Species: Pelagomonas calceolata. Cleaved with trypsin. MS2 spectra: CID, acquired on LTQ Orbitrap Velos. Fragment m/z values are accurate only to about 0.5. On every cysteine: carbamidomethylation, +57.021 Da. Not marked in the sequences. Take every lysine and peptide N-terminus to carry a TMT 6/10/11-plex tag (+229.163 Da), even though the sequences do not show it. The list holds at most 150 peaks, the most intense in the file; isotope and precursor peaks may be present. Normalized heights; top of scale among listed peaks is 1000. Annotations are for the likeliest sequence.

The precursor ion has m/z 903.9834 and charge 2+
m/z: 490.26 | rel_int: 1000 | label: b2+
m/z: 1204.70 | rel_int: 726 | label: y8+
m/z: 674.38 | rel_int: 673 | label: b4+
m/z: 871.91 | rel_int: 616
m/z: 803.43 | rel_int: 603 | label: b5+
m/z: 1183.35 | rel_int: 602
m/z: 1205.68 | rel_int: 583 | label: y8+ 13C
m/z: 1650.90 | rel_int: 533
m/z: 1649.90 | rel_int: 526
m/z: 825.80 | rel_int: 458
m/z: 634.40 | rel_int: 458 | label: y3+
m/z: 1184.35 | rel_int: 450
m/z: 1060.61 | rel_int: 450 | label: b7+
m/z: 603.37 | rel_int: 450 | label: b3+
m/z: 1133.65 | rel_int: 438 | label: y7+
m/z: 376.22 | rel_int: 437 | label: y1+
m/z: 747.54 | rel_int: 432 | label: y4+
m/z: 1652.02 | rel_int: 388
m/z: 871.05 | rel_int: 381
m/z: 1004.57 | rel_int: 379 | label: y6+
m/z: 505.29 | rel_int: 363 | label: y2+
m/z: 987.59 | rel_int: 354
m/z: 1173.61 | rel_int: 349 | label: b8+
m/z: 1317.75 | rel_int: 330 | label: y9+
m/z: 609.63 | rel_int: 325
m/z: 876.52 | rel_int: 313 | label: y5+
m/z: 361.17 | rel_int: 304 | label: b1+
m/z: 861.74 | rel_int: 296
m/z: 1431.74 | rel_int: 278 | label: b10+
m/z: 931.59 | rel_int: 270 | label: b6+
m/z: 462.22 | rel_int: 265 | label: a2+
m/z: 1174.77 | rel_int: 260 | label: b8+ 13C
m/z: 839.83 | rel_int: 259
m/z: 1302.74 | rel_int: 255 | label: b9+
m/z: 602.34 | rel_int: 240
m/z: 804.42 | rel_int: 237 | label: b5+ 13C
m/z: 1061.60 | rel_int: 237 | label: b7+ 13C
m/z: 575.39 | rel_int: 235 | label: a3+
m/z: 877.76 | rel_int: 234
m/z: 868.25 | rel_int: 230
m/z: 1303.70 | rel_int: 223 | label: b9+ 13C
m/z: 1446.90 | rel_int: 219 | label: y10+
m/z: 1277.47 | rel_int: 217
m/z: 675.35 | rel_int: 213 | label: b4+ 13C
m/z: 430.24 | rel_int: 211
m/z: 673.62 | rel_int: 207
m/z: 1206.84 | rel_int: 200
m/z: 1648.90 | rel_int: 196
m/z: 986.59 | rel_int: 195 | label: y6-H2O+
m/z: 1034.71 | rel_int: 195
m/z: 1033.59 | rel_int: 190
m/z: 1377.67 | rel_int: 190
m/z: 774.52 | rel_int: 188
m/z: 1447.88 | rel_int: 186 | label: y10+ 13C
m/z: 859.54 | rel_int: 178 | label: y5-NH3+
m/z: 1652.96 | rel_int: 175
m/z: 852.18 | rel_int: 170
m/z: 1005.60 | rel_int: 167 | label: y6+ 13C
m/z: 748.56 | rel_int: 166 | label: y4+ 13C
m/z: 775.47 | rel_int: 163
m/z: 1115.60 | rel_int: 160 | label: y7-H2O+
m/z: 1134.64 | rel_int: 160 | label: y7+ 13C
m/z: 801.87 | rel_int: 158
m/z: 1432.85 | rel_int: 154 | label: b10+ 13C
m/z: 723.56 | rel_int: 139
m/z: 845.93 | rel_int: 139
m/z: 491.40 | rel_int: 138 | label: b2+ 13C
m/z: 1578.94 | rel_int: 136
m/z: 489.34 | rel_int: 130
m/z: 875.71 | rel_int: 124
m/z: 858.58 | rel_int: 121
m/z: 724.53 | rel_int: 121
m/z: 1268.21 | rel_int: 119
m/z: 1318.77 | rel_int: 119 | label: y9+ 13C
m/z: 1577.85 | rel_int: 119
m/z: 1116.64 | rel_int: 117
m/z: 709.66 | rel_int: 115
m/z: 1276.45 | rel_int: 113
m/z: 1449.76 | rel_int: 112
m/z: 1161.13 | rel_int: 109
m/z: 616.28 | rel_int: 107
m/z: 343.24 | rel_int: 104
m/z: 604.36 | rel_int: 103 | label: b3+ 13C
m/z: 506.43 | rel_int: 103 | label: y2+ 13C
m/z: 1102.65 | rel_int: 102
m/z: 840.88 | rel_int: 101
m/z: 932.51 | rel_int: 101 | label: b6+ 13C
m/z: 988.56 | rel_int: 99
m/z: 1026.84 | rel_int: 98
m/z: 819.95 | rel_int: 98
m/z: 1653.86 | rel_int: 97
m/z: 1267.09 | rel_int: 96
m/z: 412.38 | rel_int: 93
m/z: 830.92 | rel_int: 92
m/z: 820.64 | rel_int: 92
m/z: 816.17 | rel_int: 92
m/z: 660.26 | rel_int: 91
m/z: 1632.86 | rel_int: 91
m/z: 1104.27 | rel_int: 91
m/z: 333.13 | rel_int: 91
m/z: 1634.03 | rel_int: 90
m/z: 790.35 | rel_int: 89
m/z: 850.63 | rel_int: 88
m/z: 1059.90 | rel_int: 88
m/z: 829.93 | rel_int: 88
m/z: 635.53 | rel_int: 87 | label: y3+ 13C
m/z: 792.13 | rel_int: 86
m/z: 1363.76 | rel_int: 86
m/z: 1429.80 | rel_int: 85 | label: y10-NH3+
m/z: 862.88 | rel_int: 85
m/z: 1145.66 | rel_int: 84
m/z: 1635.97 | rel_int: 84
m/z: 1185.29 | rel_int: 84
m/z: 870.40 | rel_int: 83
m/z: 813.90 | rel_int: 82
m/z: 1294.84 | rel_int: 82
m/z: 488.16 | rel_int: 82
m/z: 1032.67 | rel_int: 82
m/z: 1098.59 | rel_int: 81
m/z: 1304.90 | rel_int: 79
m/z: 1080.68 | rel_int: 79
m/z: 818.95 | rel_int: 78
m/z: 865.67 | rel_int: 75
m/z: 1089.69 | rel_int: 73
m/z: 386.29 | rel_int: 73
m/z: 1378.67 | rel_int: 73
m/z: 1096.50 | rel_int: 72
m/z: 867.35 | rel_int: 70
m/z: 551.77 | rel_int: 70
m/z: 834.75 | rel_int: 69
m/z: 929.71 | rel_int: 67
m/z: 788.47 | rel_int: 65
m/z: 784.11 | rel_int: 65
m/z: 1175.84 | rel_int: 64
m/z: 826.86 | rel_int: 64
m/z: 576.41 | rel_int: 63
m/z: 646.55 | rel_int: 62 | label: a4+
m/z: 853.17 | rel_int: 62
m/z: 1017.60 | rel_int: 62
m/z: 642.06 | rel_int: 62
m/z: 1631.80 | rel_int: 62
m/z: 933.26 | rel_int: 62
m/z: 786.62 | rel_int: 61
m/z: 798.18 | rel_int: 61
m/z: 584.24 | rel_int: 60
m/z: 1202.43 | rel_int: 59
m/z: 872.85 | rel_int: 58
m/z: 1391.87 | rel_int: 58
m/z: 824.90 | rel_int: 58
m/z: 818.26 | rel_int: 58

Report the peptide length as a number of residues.
Residues: 11.

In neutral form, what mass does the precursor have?
1805.952 Da. Working: subtract the proton mass 1.00728 from the m/z, then multiply by 2.

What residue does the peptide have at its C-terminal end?
Residue: lysine (K).

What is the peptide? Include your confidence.
  MEIAEQELEEK [99%]